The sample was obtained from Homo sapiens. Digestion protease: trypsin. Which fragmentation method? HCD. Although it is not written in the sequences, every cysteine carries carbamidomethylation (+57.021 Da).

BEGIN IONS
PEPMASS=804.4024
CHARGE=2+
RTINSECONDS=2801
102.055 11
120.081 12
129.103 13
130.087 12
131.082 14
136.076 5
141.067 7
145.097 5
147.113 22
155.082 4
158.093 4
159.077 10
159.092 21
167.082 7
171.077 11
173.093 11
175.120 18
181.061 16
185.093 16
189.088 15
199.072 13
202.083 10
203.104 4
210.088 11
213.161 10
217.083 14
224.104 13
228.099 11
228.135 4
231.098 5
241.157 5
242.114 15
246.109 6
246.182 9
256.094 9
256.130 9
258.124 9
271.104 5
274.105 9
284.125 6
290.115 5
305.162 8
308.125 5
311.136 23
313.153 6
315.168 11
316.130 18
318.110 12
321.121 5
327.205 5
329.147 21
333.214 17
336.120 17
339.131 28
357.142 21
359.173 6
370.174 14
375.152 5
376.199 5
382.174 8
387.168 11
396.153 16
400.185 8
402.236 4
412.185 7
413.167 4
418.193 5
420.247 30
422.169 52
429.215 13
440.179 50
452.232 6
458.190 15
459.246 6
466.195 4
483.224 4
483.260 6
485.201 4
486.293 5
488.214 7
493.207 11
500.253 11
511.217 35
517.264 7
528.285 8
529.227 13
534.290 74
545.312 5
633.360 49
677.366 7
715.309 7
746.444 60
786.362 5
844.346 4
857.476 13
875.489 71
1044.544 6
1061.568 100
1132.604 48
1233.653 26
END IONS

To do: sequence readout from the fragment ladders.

The precursor's neutral mass is 1606.790 Da, given m/z 804.4024 and charge 2+.

y ions: C-terminus first, starting mass water plus a proton (19.018):
y1 147.113: +128.095 = K
y2 246.182: +99.069 = V
y3 333.214: +87.032 = S
y4 420.247: +87.033 = S
y5 534.290: +114.043 = N
y6 633.360: +99.070 = V
y7 746.444: +113.084 = L/I
y8 875.489: +129.045 = possibly E
y9 1061.568: +186.079 = W
y10 1132.604: +71.036 = A
y11 1233.653: +101.049 = T
Between the last y ion and the whole peptide (MH+): 374.14 = a gap of unknown composition

b-ion series, N-terminus onward, starting at 1.007 (a proton):
b2 217.083: +216.076 = a gap, perhaps D + T, or E + S
b3 274.105: +57.022 = G
b4 375.152: +101.047 = T

That gives [gap 216.076]GTTAW[gap 129.045]LVNSSVK; these steps do not settle the rest. I and L are not distinguished.

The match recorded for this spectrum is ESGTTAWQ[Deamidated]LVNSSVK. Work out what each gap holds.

216.076 = ES (calculated 216.075)
129.045 = Q[Deamidated] (calculated 129.043)
Its calculated mass is 1606.784 Da, and the precursor gives 1606.790.

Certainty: very high, 99%
Assignments:
102.055,a1
129.103,y1-H2O
130.087,y1-NH3
131.082,int GT-CO
141.067,int GT-H2O
145.097,int TA-CO
147.113,y1
155.082,int TA-H2O
159.077,int GT
159.092,imm. W
173.093,int TA
185.093,int TT-H2O
189.088,a2
199.072,b2-H2O
202.083,int NS
203.104,int TT
213.161,int LV
217.083,b2
246.109,a3
246.182,y2
256.094,b3-H2O
258.124,int AW
274.105,b3
316.130,int WQ[Deamidated]
327.205,int LVN
333.214,y3
357.142,b4-H2O
359.173,int TAW
375.152,b4
387.168,int AWQ[Deamidated]
402.236,y4-H2O
420.247,y4
429.215,int WQ[Deamidated]L
458.190,b5-H2O
488.214,int TAWQ[Deamidated]
500.253,int AWQ[Deamidated]L
517.264,y5-NH3
528.285,int WQ[Deamidated]LV
529.227,b6-H2O
534.290,y5
633.360,y6
715.309,b7-H2O
746.444,y7
844.346,b8-H2O
857.476,y8-H2O
875.489,y8
1044.544,y9-NH3
1061.568,y9
1132.604,y10
1233.653,y11